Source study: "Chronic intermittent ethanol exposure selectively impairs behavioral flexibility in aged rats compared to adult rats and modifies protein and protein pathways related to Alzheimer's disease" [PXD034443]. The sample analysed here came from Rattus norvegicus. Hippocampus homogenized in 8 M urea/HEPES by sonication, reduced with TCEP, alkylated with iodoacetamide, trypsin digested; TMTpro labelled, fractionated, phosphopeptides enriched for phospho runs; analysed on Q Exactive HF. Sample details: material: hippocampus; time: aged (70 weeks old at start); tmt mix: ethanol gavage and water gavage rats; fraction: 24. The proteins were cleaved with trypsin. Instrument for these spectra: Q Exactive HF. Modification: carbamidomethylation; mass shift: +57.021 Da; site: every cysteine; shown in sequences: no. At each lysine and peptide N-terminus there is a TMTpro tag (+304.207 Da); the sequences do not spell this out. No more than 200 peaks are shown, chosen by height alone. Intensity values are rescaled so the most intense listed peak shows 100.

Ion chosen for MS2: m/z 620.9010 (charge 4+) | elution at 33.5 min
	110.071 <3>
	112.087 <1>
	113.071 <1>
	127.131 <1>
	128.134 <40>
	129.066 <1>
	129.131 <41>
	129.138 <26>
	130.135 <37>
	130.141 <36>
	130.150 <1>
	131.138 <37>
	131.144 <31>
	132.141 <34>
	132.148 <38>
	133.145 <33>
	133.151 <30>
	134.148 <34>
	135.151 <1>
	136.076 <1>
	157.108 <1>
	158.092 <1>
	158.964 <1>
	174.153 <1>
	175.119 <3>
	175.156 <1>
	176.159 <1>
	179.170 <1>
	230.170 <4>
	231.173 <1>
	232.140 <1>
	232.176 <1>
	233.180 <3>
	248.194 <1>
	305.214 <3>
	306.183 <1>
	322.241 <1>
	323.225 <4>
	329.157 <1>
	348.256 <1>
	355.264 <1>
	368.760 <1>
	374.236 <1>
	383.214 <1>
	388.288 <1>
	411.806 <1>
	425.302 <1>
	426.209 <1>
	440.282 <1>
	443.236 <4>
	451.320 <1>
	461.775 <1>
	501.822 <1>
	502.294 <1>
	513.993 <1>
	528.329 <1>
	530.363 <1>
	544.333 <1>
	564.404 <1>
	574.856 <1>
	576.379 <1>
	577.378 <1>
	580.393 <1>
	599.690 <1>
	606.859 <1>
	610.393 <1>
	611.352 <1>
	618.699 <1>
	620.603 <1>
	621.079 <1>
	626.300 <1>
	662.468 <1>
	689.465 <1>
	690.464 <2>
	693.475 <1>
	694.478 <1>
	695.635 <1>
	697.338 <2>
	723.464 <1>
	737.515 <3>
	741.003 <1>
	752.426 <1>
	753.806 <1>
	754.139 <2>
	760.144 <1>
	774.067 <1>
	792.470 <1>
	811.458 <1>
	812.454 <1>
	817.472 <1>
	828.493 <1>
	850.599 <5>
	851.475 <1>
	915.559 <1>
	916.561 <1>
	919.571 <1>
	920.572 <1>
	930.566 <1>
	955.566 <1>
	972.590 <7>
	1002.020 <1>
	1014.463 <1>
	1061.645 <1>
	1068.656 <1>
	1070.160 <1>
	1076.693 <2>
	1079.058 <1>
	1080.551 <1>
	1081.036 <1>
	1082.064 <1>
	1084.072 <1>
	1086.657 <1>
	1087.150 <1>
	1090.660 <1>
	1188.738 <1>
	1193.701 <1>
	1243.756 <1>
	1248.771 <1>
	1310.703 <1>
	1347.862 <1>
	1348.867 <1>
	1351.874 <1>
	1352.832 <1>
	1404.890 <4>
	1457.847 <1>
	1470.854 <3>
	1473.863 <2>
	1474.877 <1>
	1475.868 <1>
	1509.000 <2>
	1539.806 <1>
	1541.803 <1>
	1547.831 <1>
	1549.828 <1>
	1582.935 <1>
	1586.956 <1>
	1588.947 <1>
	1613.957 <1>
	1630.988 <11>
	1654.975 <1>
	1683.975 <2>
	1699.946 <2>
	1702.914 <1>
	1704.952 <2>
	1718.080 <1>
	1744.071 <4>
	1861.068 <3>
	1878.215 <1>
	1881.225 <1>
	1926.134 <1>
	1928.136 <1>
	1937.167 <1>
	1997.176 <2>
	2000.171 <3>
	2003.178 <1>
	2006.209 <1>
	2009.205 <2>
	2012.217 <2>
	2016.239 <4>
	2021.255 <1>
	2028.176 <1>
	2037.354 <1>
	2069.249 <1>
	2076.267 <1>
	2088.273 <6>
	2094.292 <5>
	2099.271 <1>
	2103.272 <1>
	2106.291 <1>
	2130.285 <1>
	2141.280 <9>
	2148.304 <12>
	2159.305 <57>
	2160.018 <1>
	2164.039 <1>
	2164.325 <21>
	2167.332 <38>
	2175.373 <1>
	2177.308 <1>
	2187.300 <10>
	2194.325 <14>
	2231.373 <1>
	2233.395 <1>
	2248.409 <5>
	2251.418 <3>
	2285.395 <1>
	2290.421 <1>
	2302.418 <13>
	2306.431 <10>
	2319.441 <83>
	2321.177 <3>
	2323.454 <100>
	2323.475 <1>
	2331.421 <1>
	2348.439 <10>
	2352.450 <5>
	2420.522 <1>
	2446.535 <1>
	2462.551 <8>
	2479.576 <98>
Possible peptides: {"KLPEKPKPNGR": "90%"}
Chemical formula: C88[13C]28H198N22[15N]8O27; Calculated mass: 2479.5745 Da; Bonds covered: 7 of 10; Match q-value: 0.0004; Residues the ladder does not order: P3-E4, P6-K7, P8-N9
Annotated peaks:
y1	175.119
y2	232.140
y4	443.236
y6	972.590
y7	1404.890
y9	1630.988
y9^3	544.333
y10	1744.071
b1	737.515
b2	850.599
b4	1076.693
b5	1509.000
y1-H2O	157.108
y1-NH3	158.092
y3-NH3	329.157
y4-NH3	426.209
y6-NH3	955.566
y9-NH3	1613.957
imm. R-NH3	112.087
whole tag	305.214
tag reporter	127.131
tag reporter	128.134
tag reporter	129.131
tag reporter	129.138
tag reporter	130.135
tag reporter	130.141
tag reporter	131.138
tag reporter	131.144
tag reporter	132.141
tag reporter	132.148
tag reporter	133.145
tag reporter	133.151
tag reporter	134.148
tag reporter	135.151